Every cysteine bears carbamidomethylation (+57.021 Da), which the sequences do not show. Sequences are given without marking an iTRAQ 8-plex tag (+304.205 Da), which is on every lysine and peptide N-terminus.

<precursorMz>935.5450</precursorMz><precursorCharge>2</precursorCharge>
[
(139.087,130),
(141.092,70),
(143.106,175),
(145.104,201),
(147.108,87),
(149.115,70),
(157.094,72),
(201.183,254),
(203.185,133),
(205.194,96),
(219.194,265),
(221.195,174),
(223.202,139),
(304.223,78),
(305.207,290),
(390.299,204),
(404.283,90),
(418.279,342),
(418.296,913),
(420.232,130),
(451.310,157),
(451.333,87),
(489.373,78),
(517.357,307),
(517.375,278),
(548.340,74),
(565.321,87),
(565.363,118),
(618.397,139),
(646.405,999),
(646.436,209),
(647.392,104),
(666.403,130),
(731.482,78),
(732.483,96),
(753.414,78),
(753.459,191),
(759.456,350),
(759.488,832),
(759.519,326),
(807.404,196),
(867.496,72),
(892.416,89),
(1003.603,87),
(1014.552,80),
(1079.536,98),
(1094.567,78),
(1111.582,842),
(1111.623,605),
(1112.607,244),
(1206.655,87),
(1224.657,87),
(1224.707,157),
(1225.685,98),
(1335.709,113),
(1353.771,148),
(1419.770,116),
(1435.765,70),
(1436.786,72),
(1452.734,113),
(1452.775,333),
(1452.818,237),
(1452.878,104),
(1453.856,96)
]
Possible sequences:
#1 IVEIPFNSTNK (0.99)
Mass error: -3.6 ppm | Matched intensity: 43% | Cleavages seen: 9 of 10 | Protein's organism: Felis catus | Order taken from the database: N7-S8
Assignments:
b3 646.405
b1 418.296
b4 759.488
y7 1111.623
b2 517.357
y10 1452.818
a1 390.299
y1 451.310
y8 1224.707
y3 666.403
y2 565.363
b10 1419.770
y9-H2O 1335.709
b6 1003.603
y8-H2O 1206.655
y6 1014.552
a2 489.373
y7-NH3 1094.567
y2-NH3 548.340
y5 867.496
y10-NH3 1435.765

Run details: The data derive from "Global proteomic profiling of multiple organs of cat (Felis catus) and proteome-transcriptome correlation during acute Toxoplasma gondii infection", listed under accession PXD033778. Sample: Felis catus. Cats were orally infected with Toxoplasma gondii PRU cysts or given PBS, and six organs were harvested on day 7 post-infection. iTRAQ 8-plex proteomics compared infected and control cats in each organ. Conditions of this sample: time: 7 days post-infection. Peptides were produced with trypsin as the protease. Instrument: TripleTOF 5600.